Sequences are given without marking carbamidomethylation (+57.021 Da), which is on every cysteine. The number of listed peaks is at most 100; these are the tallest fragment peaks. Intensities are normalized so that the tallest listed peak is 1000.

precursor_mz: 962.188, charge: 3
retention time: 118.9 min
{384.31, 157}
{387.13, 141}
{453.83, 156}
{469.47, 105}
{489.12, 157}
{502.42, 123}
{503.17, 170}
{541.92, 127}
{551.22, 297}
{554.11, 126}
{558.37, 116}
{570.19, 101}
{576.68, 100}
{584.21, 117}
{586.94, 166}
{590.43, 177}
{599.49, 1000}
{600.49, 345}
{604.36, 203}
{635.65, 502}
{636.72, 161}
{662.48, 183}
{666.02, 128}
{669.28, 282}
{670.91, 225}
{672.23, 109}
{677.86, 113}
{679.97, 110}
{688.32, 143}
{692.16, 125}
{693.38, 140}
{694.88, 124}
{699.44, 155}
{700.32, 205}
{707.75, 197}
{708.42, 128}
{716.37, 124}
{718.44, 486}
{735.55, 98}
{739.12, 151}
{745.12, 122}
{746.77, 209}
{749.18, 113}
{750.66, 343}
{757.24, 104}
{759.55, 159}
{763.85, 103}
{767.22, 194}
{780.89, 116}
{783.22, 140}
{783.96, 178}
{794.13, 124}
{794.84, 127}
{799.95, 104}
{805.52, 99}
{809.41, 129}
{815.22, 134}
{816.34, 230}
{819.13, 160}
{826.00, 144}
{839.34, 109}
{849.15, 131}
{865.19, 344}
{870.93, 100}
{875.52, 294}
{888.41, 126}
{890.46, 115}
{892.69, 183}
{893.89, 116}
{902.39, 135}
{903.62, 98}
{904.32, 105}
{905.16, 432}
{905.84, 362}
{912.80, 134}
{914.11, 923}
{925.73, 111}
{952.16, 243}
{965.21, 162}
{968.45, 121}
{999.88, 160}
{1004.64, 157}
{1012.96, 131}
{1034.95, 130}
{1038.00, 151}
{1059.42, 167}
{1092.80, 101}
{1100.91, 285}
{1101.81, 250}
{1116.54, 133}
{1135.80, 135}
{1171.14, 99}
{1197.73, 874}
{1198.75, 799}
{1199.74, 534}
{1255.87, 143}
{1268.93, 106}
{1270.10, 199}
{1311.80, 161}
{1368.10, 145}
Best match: AAAAVAVVESM(ox)VTATEVAPPPPPVEVPIR, 0.90
Modified residues: oxidation on M11
Elemental formula: C129H214N32O40S
Bond coverage: 7 of 28
From protein: Chromodomain-helicase-DNA-binding protein 4 (CHD4, Q14839)
Position in protein: 230-258
Protein's organism: Homo sapiens
Stretches of unproven order: A1-V5, A6-V8, E9-T15, P23-R29
Annotation:
ion	m/z
b5	384.31
y11++	599.49
b15++	694.88
y14++	749.18
b16-H2O++	750.66
b16++	759.55
y7	809.41
y21++	1116.54
y11	1197.73
y11 isotope	1198.75
y12	1268.93

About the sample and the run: The analysed material came from Homo sapiens. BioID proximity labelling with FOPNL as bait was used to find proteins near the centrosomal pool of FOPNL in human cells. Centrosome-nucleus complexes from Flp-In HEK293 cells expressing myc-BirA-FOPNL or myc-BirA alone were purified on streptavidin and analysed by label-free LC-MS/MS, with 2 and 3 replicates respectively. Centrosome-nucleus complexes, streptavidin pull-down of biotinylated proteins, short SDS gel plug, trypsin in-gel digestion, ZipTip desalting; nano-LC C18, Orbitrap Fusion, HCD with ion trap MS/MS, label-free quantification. Experimental condition: strain: HEK293 Flp-In T-REx; material: centrosome-nucleus complexes; extract: streptavidin pull-down (BioID). Proteolysis: trypsin. Instrument: Orbitrap Fusion; fragmentation: CID. The fragment scans are low resolution (about ±0.5 m/z).